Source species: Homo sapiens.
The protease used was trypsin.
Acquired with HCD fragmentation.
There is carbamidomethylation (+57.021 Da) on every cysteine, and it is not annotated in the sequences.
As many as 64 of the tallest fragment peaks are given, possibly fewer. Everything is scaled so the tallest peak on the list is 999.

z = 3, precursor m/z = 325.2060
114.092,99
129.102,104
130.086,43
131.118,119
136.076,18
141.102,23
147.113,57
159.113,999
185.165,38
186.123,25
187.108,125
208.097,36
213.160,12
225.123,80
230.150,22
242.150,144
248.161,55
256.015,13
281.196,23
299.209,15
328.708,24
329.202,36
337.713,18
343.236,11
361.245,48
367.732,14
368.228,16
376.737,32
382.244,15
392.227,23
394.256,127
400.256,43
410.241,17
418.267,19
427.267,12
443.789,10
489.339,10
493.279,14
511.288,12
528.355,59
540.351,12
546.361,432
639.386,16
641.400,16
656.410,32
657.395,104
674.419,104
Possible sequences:
  SVLQGKLTK	0.99
Modifications: none; Molecular formula: C43H80N12O13; Precursor error: -0.6 ppm; Explained intensity: 82%; Measured neutral mass: 972.596 Da
Assignments:
ion	m/z
a2	159.113
y5	546.361
internal LQ	242.150
y7++	394.256
b2	187.108
y1-H2O	129.102
y6-NH3	657.395
y6	674.419
y5-H2O	528.355
y1	147.113
y2	248.161
y3	361.245
internal GKLT	400.256
y1-NH3	130.086
internal VL-CO	185.165
y6-NH3++	329.202
y6-H2O	656.410
internal GK	186.123
y6-H2O++	328.708
y2-H2O	230.150
y6++	337.713
b4-H2O	410.241
internal GKL	299.209
internal VL	213.160
internal LQGK	427.267
y3-H2O	343.236
y8++	443.789
y4	489.339